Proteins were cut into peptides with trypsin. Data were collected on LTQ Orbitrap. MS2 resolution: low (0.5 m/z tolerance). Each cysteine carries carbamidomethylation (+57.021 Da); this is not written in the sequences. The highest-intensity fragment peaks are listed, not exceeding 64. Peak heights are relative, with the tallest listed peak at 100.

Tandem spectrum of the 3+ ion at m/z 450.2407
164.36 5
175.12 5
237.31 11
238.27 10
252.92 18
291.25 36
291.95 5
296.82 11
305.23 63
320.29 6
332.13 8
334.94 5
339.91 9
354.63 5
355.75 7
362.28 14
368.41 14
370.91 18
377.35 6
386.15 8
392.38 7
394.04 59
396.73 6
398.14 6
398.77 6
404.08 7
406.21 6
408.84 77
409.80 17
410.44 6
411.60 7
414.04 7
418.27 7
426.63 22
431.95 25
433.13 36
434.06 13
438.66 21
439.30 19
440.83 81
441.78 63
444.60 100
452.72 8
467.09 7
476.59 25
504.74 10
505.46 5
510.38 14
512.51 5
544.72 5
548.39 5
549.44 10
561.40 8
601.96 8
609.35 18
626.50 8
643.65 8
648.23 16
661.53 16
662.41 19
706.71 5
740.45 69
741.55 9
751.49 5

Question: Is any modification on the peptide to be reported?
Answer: None.

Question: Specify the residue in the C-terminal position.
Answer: Lysine, i.e. K.

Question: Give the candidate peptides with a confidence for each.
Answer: ARPQGVNNNGPPK
Estimated confidence: 99%

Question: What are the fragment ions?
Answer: b6^2 at 305.23, b7^2 at 362.28, y7^2 at 370.91, parent-H2O^3 at 444.60, b9^2 at 476.59, b10^2 at 504.74, b5 at 510.38, y11^2 at 561.40, b12^2 at 601.96, b6 at 609.35, y6 at 626.50, y7 at 740.45, y7 13C at 741.55

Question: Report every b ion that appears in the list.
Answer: b5, b6, b7, b9, b10 and b12.